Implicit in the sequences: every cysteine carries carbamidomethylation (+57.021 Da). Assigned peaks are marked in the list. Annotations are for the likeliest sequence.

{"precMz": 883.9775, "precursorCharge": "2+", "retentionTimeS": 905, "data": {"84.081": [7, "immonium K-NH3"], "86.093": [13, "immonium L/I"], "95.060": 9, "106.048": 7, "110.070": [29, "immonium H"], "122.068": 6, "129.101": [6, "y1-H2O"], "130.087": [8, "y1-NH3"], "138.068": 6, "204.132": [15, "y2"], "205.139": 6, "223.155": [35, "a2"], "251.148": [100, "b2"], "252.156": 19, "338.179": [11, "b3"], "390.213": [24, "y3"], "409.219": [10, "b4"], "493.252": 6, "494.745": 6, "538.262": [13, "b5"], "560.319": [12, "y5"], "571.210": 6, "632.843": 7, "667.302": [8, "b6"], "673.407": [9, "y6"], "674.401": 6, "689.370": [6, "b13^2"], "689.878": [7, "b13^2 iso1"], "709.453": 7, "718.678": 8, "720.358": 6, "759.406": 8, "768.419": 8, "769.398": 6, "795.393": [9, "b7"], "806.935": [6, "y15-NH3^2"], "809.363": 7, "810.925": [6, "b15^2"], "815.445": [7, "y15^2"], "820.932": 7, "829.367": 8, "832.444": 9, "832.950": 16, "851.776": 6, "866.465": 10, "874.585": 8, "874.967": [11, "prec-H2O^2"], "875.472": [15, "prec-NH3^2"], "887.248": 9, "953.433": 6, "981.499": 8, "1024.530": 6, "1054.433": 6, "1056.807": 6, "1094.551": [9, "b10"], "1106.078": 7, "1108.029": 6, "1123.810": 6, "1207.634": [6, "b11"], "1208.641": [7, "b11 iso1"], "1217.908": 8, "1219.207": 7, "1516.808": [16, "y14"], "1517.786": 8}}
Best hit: HLSAEEKEAVLGLWGK, 99%
Modified residues: none | Monoisotopic mass: 1765.9363 Da | Share of listed intensity explained: 59% | Backbone bonds with an ion: 12 of 15 | Precursor neutral mass: 1765.940 Da | Residues whose order the peaks leave open: E8-V10, G12-L13

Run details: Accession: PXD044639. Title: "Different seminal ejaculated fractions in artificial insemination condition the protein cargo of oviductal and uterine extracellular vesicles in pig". The sample originates from Sus scrofa domesticus. Sows were inseminated with one of three cumulative boar ejaculate fractions (F1 sperm-rich fraction; F2 F1 plus intermediate fraction; F3 F2 plus post-sperm-rich fraction) or left non-inseminated as controls, with five sows per group. Six days later, extracellular vesicles were isolated from oviductal and uterine flushings and their protein cargo was profiled. These runs appear to be oviductal samples, with the four groups coded A–D. Conditions of this sample: strain: Large White x Landrace crossbred sows; time: day 6 after onset of estrus or insemination; method: Agilent 6550 Q-TOF, reversed-phase C18, positive ESI, auto MS/MS. Enzyme: trypsin. Dissociation method: CID.